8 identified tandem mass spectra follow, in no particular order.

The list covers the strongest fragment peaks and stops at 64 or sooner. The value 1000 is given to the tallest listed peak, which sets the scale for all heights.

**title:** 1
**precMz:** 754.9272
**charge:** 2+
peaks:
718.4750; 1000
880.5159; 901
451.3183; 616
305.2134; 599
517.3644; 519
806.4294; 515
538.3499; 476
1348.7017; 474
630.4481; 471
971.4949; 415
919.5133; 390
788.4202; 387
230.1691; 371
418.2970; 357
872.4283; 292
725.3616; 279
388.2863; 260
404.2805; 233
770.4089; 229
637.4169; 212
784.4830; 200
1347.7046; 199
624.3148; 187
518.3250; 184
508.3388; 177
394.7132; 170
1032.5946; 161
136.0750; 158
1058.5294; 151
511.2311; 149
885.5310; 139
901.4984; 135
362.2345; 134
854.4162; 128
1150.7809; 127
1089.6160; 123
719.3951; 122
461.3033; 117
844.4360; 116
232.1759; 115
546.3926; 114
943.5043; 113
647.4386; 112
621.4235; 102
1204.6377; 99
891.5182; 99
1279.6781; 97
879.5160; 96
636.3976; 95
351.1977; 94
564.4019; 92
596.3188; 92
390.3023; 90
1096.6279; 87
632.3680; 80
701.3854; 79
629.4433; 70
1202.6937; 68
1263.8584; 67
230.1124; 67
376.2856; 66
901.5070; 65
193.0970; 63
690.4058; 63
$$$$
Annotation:
451.3183 → y1 +K[+304.2071]
538.3499 → y2 +S
637.4169 → y3 +V
784.4830 → y4 +F
885.5310 → y5 +T
362.2345 → b1 +[+304.2071]-G
511.2311 → b2 +C[+45.9877]
624.3148 → b3 +L
725.3616 → b4 +T
872.4283 → b5 +F
971.4949 → b6 +V
1058.5294 → b7 +S
854.4162 → b5-H2O
596.3188 → a3
844.4360 → a5
943.5043 → a6
305.2134 → whole tag
Proposed peptides:
1. [+304.2071]-GC[+45.9877]LTFVSK[+304.2071]	probable
From protein: Actin-related protein 2/3 complex subunit 1A (Arpc1a, Q9R0Q6); Precursor neutral mass: 1507.840 Da

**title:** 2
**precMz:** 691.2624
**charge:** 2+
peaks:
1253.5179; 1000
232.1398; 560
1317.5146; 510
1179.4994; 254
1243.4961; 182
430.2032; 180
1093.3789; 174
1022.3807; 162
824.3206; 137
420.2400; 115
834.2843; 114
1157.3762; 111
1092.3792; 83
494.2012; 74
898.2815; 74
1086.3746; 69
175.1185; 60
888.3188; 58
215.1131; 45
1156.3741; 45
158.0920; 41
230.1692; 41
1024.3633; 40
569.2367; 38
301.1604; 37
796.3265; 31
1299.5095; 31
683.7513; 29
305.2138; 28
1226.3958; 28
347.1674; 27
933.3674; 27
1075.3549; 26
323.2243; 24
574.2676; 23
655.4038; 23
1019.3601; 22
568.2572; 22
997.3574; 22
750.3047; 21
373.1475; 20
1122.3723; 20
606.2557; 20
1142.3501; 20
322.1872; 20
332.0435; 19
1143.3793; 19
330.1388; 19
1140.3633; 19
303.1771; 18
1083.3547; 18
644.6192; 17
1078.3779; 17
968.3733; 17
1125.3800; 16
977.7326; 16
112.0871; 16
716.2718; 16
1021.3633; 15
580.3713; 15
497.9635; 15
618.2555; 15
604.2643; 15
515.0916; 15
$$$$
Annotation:
175.1185 → y1 +R
232.1398 → y2 +G
347.1674 → y3 +D
494.2012 → y4 +M[+15.9949]
420.2400 → b1 +[+304.2071]-D
569.2367 → b2 +C[+45.9877]
716.2718 → b3 +M[+15.9949]
888.3188 → b5 +GD
158.0920 → y1-NH3
215.1131 → y2-NH3
330.1388 → y3-NH3
430.2032 → y4-CH4SO
898.2815 → y8-CH4SO
824.3206 → b5-CH4SO
112.0871 → imm R-NH3
305.2138 → whole tag
Proposed peptides:
1. [+304.2071]-DC[+45.9877]M[+15.9949]GDM[+15.9949]DGR	probable
From protein: ADP-ribosylhydrolase ARH1 (Adprh, P54923); Precursor neutral mass: 1380.510 Da

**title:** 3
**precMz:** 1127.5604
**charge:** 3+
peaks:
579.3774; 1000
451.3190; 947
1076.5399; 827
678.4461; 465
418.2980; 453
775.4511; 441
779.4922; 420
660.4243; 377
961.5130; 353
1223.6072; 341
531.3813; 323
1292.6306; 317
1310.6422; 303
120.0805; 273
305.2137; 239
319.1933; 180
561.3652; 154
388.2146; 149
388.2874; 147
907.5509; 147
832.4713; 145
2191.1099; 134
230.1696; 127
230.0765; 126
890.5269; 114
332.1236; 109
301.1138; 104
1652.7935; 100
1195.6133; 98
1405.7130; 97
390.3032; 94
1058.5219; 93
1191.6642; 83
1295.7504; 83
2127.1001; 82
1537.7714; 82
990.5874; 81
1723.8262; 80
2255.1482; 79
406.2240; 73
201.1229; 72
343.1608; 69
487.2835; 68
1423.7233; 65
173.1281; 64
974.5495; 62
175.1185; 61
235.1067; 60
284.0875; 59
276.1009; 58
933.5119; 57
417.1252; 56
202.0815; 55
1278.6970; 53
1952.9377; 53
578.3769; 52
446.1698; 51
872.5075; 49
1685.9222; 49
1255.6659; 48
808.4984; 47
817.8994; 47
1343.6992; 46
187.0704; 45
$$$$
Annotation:
451.3190 → y1 +K(tmtpro)
579.3774 → y2 +Q
678.4461 → y3 +V
779.4922 → y4 +T
907.5509 → y5 +Q
1255.6659 → y8 +NSM(ox)
418.2980 → b1 +(tmtpro)-L
531.3813 → b2 +L
660.4243 → b3 +E
775.4511 → b4 +D
832.4713 → b5 +G
961.5130 → b6 +E
1076.5399 → b7 +D
1223.6072 → b8 +F
1310.6422 → b9 +S
1423.7233 → b10 +L
1537.7714 → b11 +N
1652.7935 → b12 +D
1723.8262 → b13 +A
561.3652 → y2-H2O
890.5269 → y5-NH3
990.5874 → y6-CH4SO
1191.6642 → y8-CH4SO
1278.6970 → y9-CH4SO
1058.5219 → b7-H2O
1292.6306 → b9-H2O
1405.7130 → b10-H2O
390.3032 → a1
1195.6133 → a8
173.1281 → int. SL-CO
187.0704 → int. GE
201.1229 → int. SL
202.0815 → int. SN
230.0765 → int. ND
235.1067 → int. FS
276.1009 → int. M(ox)Q
301.1138 → int. NDA
343.1608 → int. LND
417.1252 → int. DGED
120.0805 → imm F
305.2137 → whole tag
Proposed peptides:
1. (tmtpro)-LLEDGEDFSLNDALDSSNSM(ox)QTVQK(tmtpro)	secure
Modifications: a TMTpro tag on the N-terminus, oxidation on M20 and a TMTpro tag on K25; Monoisotopic mass: 3379.6586 Da; From protein: Keratin, type I cytoskeletal 18 (Krt18, P05784); Precursor neutral mass: 3379.659 Da

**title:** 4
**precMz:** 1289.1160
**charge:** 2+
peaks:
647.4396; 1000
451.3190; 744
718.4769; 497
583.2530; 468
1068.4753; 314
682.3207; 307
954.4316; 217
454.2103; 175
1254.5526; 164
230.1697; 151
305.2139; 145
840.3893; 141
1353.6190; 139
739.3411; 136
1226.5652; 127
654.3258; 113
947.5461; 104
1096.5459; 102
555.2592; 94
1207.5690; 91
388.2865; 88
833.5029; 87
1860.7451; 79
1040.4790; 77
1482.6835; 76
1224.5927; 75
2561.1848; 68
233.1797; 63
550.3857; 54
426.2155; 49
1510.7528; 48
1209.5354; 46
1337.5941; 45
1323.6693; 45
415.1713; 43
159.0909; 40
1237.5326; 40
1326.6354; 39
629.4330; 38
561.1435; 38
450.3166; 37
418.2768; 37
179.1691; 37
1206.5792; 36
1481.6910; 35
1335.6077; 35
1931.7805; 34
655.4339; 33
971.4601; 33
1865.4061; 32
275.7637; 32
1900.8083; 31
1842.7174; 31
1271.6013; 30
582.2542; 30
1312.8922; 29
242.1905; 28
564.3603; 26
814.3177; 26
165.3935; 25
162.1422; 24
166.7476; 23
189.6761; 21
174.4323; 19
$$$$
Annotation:
451.3190 → y1 +K[+304.2071]
550.3857 → y2 +V
647.4396 → y3 +P
718.4769 → y4 +A
833.5029 → y5 +D
947.5461 → y6 +N
1096.5459 → y7 +C[+45.9877]
1224.5927 → y8 +Q
1323.6693 → y9 +V
454.2103 → b1 +[+304.2071]-C[+45.9877]
583.2530 → b2 +E
682.3207 → b3 +V
739.3411 → b4 +G
840.3893 → b5 +T
954.4316 → b6 +N
1068.4753 → b7 +N
1254.5526 → b8 +W
1353.6190 → b9 +V
1481.6910 → b10 +Q
629.4330 → y3-H2O
1206.5792 → y8-H2O
1207.5690 → y8-NH3
1237.5326 → b8-NH3
1335.6077 → b9-H2O
1842.7174 → b13-NH3
426.2155 → a1
555.2592 → a2
654.3258 → a3
1040.4790 → a7
1226.5652 → a8
415.1713 → int. NNW
159.0909 → imm W
305.2139 → whole tag
Proposed peptides:
1. [+304.2071]-C[+45.9877]EVGTNNWVQC[+45.9877]NDAPVK[+304.2071]	probable
From protein: Myomesin 2 (Myom2, Q14BI5); Precursor neutral mass: 2576.217 Da

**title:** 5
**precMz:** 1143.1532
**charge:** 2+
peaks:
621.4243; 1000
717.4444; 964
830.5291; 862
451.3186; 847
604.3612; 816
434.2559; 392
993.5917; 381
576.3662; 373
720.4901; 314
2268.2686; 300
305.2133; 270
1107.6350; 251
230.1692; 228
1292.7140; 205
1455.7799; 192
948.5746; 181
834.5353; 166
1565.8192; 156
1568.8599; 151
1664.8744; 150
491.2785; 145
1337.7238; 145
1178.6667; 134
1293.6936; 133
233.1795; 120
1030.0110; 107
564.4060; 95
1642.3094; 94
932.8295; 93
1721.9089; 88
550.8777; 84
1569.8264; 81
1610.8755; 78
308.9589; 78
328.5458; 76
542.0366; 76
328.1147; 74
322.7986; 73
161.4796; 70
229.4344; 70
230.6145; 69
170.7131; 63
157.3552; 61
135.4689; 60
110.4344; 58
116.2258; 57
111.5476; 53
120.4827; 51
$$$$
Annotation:
451.3186 → y1 +K(tmtpro)
564.4060 → y2 +L
621.4243 → y3 +G
720.4901 → y4 +V
834.5353 → y5 +N
948.5746 → y6 +N
1178.6667 → y8 +TE
1292.7140 → y9 +N
1455.7799 → y10 +Y
1568.8599 → y11 +L
434.2559 → b1 +(tmtpro)-E
491.2785 → b2 +G
604.3612 → b3 +L
717.4444 → b4 +L
830.5291 → b5 +L
993.5917 → b6 +Y
1107.6350 → b7 +N
1337.7238 → b9 +TE
1565.8192 → b11 +NN
1664.8744 → b12 +V
1721.9089 → b13 +G
576.3662 → a3
305.2133 → whole tag
Proposed peptides:
1. (tmtpro)-EGLLLYNTENNVGLK(tmtpro)	secure
Modifications: a TMTpro tag on the N-terminus and a TMTpro tag on K15; Monoisotopic mass: 2284.2924 Da; From protein: Tetraspanin-9 (Tspan9, Q8BJU2); Precursor neutral mass: 2284.292 Da

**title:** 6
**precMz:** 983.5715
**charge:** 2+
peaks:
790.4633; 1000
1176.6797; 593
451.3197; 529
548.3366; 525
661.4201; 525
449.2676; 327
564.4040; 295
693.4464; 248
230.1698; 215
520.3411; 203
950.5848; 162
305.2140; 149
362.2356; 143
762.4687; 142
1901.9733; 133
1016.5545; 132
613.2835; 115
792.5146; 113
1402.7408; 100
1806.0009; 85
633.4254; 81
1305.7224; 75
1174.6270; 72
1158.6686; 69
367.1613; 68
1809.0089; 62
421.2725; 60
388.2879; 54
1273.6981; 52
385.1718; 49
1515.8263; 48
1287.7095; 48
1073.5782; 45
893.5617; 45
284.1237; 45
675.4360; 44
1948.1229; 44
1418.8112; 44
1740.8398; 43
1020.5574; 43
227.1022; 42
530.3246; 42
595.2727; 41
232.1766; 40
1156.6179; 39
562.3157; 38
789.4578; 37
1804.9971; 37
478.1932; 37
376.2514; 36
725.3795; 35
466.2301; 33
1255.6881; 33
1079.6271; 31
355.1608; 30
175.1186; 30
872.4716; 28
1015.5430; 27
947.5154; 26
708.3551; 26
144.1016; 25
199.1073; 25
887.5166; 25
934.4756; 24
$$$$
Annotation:
451.3197 → y1 +K(tmtpro)
564.4040 → y2 +I
693.4464 → y3 +E
792.5146 → y4 +V
893.5617 → y5 +T
950.5848 → y6 +G
1079.6271 → y7 +E
1176.6797 → y8 +P
1305.7224 → y9 +E
1418.8112 → y10 +L
362.2356 → b1 +(tmtpro)-G
449.2676 → b2 +S
548.3366 → b3 +V
661.4201 → b4 +L
790.4633 → b5 +E
887.5166 → b6 +P
1016.5545 → b7 +E
1073.5782 → b8 +G
1174.6270 → b9 +T
1273.6981 → b10 +V
1402.7408 → b11 +E
1515.8263 → b12 +I
675.4360 → y3-H2O
1158.6686 → y8-H2O
1287.7095 → y9-H2O
530.3246 → b3-H2O
1156.6179 → b9-H2O
1255.6881 → b10-H2O
421.2725 → a2
520.3411 → a3
633.4254 → a4
762.4687 → a5
199.1073 → int. EP-CO
227.1022 → int. EP
284.1237 → int. PEG
385.1718 → int. PEGT
613.2835 → int. PEGTVE
305.2140 → whole tag
Proposed peptides:
1. (tmtpro)-GSVLEPEGTVEIK(tmtpro)	secure
Modifications: a TMTpro tag on the N-terminus and a TMTpro tag on K13; Monoisotopic mass: 1965.1280 Da; From protein: Acetyl-CoA carboxylase 1 (Acaca, Q5SWU9); Precursor neutral mass: 1965.128 Da

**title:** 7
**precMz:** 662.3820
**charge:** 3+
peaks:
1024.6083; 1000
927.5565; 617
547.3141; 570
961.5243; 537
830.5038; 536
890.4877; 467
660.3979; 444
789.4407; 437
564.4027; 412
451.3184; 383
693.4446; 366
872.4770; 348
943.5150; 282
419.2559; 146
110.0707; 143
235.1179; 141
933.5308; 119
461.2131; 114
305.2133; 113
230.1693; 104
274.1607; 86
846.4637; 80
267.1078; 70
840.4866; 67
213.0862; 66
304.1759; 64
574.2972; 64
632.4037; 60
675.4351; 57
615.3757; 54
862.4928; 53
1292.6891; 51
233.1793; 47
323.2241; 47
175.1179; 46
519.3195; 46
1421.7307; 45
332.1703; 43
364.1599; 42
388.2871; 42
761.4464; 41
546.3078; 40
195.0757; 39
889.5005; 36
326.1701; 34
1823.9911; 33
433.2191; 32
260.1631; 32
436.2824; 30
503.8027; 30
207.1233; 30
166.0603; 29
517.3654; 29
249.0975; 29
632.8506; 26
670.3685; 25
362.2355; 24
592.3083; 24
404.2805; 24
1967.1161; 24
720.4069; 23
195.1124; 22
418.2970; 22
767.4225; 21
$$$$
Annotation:
451.3184 → y1 +K(tmtpro)
564.4027 → y2 +L
693.4446 → y3 +E
830.5038 → y4 +H
927.5565 → y5 +P
1024.6083 → y6 +P
419.2559 → b1 +(tmtpro)-N
547.3141 → b2 +Q
660.3979 → b3 +L
789.4407 → b4 +E
890.4877 → b5 +T
961.5243 → b6 +A
1292.6891 → b9 +PPH
1421.7307 → b10 +E
675.4351 → y3-H2O
503.8027 → y6-H2O^2
872.4770 → b5-H2O
943.5150 → b6-H2O
519.3195 → a2
632.4037 → a3
761.4464 → a4
862.4928 → a5
933.5308 → a6
195.1124 → int. PP
207.1233 → int. PH-CO
235.1179 → int. PH
249.0975 → int. HE-H2O
267.1078 → int. HE
332.1703 → int. PPH
364.1599 → int. PHE
461.2131 → int. PPHE
574.2972 → int. PPHEL
110.0707 → imm H
305.2133 → whole tag
Proposed peptides:
1. (tmtpro)-NQLETAPPHELK(tmtpro)	secure
Modifications: a TMTpro tag on the N-terminus and a TMTpro tag on K12; Monoisotopic mass: 1984.1239 Da; From protein: Ubiquitin carboxyl-terminal hydrolase 24 (Usp24, B1AY13); Precursor neutral mass: 1984.124 Da

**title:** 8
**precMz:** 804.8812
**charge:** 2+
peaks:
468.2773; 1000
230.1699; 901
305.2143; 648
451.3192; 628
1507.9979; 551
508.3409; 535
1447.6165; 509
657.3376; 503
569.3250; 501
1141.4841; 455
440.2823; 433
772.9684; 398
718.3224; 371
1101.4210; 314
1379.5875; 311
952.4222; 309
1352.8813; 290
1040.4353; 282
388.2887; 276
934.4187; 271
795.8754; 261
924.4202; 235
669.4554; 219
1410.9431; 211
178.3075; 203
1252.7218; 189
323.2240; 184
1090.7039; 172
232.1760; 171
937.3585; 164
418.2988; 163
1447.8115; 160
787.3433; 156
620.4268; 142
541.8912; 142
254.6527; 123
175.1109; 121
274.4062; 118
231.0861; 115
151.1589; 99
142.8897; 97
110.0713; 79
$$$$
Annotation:
451.3192 → y1 +K[+304.2071]
508.3409 → y2 +G
657.3376 → y3 +C[+45.9877]
1040.4353 → y6 +C[+45.9877]SF
1141.4841 → y7 +T
468.2773 → b1 +[+304.2071]-Y
569.3250 → b2 +T
718.3224 → b3 +C[+45.9877]
952.4222 → b5 +SF
1101.4210 → b6 +C[+45.9877]
787.3433 → b4-H2O
934.4187 → b5-H2O
440.2823 → a1
795.8754 → p-H2O^2
305.2143 → whole tag
Proposed peptides:
1. [+304.2071]-YTC[+45.9877]SFC[+45.9877]GK[+304.2071]	probable
From protein: Large ribosomal subunit protein eL43 (Rpl37a, P61514); Precursor neutral mass: 1607.748 Da

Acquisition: Taxonomy: Mus musculus. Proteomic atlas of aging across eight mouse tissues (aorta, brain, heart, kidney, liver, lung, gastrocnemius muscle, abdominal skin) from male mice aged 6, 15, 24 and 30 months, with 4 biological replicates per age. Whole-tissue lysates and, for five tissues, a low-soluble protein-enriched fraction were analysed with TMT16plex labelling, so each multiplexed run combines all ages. The digestion used trypsin. The instrument used was Orbitrap Fusion Lumos.